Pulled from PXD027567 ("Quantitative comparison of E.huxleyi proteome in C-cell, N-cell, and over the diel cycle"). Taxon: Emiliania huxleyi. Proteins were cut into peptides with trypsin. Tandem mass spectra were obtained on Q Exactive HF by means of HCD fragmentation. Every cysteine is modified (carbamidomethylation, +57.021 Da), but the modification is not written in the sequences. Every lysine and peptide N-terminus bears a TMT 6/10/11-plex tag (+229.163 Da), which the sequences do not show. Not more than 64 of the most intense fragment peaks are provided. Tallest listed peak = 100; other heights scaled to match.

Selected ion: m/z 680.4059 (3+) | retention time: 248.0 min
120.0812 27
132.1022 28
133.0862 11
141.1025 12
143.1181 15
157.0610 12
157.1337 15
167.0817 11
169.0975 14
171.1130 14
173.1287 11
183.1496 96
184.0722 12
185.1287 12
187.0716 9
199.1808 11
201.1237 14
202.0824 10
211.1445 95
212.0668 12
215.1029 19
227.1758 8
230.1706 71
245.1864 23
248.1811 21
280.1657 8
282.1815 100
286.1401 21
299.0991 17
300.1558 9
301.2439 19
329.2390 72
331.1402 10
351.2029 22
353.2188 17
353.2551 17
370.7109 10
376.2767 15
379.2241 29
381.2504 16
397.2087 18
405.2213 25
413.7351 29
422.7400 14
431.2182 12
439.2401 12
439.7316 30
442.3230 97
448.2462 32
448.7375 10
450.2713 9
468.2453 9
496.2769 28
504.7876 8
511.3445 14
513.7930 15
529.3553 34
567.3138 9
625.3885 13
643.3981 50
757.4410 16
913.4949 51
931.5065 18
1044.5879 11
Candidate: VISNNSSLLAPLAVDALL
Estimated probability: 0.99
Modifications: only the fixed ones
Monoisotopic mass: 2038.1877 Da
Mass error: +4.0 ppm
Intensity explained: 47%
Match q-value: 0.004
Source protein: T-complex protein 1 subunit delta (EMIHUDRAFT_463324, R1ETU1)
Location: 183-200
Taxon: Emiliania huxleyi
Observed mass: 2038.196 Da
Order not shown by the fragments: L9-A16
Annotated peaks: {"y1": 132.1022, "y2": 245.1864, "b1": 329.2390, "b2": 442.3230, "b3": 529.3553, "b4": 643.3981, "b5": 757.4410, "b7": 931.5065, "b8": 1044.5879, "y2-H2O": 227.1758, "b3-H2O": 511.3445, "b4-H2O": 625.3885, "b7-H2O": 913.4949, "a1": 301.2439, "internal-LAP": 282.1815, "internal-AVD": 286.1401, "internal-DAL": 300.1558, "internal-APLA": 353.2188, "internal-PLAV": 381.2504, "internal-PLAVD": 496.2769, "internal-PLAVDA": 567.3138, "cleaved tag": 230.1706}